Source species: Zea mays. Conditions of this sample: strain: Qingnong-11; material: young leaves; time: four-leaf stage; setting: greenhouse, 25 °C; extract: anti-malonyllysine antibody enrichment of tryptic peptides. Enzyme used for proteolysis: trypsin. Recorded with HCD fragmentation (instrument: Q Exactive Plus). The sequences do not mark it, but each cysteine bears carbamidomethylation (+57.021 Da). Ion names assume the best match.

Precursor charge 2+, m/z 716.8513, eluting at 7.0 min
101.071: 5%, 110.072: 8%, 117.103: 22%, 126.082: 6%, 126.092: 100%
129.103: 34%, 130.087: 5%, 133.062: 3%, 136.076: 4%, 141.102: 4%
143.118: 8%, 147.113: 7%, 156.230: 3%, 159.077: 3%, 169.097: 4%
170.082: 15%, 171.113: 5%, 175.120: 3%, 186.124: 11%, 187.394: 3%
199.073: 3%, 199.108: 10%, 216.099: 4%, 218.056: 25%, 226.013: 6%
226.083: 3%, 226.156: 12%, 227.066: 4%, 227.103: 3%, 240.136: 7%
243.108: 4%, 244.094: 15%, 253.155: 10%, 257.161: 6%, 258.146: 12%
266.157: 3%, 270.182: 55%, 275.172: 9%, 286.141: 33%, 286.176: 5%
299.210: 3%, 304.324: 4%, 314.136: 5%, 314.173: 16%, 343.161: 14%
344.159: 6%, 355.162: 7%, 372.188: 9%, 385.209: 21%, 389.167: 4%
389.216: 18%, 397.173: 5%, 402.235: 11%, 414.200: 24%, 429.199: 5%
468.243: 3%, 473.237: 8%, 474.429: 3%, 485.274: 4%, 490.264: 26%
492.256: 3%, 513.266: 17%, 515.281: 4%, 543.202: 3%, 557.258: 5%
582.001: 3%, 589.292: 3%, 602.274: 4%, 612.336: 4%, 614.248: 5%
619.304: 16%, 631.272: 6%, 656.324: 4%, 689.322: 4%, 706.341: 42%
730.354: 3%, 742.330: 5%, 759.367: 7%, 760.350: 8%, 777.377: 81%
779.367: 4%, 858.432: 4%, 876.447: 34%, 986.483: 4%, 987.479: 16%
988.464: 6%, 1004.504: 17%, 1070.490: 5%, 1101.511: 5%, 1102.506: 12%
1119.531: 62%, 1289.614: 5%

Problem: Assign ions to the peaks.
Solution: 101.071 Q immonium, 129.103 y1-H2O, 130.087 y1-NH3, 143.118 int VA-CO, 147.113 y1, 159.077 int AS, 171.113 int VA, 216.099 int TN, 243.108 int NQ, 244.094 int DQ, 257.161 y2-H2O, 258.146 y2-NH3, 275.172 y2, 286.176 a2, 314.173 b2, 343.161 int DQV, 344.159 int TNQ, 372.188 y3-NH3, 389.167 int ASET, 389.216 y3, 414.200 int DQVA, 429.199 b3, 473.237 y4-NH3, 490.264 y4, 557.258 b4, 619.304 y5, 656.324 b5, 706.341 y6, 759.367 y7-H2O, 760.350 y7-NH3, 777.377 y7, 858.432 y8-H2O, 876.447 y8, 987.479 y9-NH3, 1004.504 y9, 1101.511 y10-H2O, 1102.506 y10-NH3, 1119.531 y10

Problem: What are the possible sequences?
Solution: VK[Malonyl]DQVASETNQK [0.99]

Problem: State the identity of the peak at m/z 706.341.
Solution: You are looking at y6 at m/z 706.341, which corresponds to the last 6 residues (SETNQK), charge 1+.